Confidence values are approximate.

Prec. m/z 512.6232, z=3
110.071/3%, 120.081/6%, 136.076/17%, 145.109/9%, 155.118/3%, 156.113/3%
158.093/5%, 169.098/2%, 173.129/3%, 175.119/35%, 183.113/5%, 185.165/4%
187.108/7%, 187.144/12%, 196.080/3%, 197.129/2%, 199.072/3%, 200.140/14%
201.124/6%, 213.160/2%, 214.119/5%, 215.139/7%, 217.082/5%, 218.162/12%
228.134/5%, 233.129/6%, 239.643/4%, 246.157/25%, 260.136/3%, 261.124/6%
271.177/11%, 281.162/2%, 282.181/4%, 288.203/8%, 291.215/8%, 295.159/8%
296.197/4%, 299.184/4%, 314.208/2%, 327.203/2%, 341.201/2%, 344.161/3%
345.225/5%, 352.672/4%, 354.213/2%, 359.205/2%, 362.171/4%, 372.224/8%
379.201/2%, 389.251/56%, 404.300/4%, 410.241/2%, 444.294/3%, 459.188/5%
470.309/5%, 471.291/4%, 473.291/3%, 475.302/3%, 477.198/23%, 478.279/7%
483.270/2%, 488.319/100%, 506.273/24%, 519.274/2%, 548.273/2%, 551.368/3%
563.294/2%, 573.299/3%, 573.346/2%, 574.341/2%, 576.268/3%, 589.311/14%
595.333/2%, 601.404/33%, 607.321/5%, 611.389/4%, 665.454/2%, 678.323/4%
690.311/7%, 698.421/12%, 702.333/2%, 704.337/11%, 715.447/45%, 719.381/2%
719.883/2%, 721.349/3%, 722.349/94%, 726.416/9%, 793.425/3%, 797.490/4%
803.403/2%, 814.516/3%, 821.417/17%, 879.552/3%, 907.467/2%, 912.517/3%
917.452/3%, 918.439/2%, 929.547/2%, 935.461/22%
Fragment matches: {"y1 +R": 175.119, "y2 +I": 288.203, "y3 +T": 389.251, "y4 +V": 488.319, "y5 +I": 601.404, "y6 +N": 715.447, "y7 +V": 814.516, "y8 +D": 929.547, "b1 +[+144.1021]-T": 246.157, "b3 +PY": 506.273, "b4 +T": 607.321, "b5 +D": 722.349, "b6 +V": 821.417, "b7 +N": 935.461, "y1-NH3": 158.093, "y2-NH3": 271.177, "y3-NH3": 372.224, "y4-H2O": 470.309, "y4-NH3": 471.291, "y6-NH3": 698.421, "y7-NH3": 797.490, "y8-NH3": 912.517, "b4-H2O": 589.311, "b5-H2O": 704.337, "b6-H2O": 803.403, "b7-H2O": 917.452, "b7-NH3": 918.439, "a1": 218.162, "a3": 478.279, "a6": 793.425, "a7": 907.467, "int VT-CO": 173.129, "int VT-H2O": 183.113, "int IV-CO": 185.165, "int TI-CO": 187.144, "int TI-H2O": 197.129, "int TD-H2O": 199.072, "int NI-CO": 200.140, "int VT": 201.124, "int IV": 213.160, "int VN": 214.119, "int TI": 215.139, "int TD": 217.082, "int NI": 228.134, "int PY-CO": 233.129, "int PY": 261.124, "int IVT-H2O": 296.197, "int IVT": 314.208, "int VNI": 327.203, "int PYT-H2O": 344.161, "int PYT": 362.171, "int PYTD": 477.198, "int PYTDV": 576.268, "int PYTDVN": 690.311, "imm Y": 136.076, "cleaved tag": 145.109}
Peptide matches:
- [+144.1021]-TPYTDVNIVTIR (confident, 99%)
Mods: an iTRAQ 4-plex tag on the N-terminus; Molecular formula: C66[13C]3H114N17[15N]O21; Monoisotopic mass: 1534.8477 Da; Explained intensity: 84%; Backbone bonds with an ion: 10 of 11; Source protein: Isocitrate dehydrogenase [NAD] subunit alpha, mitochondrial (Idh3a, Q9D6R2); Residues: 135-146; Species: Mus musculus; Precursor neutral mass: 1534.848 Da; Residues whose order the peaks leave open: P2-Y3

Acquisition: Source organism: Mus musculus. Conditions of this sample: material: sperm; itraq mix: Cmtm4 knockout and wild type. Proteins were digested with trypsin. Mass spectrometer: Q Exactive.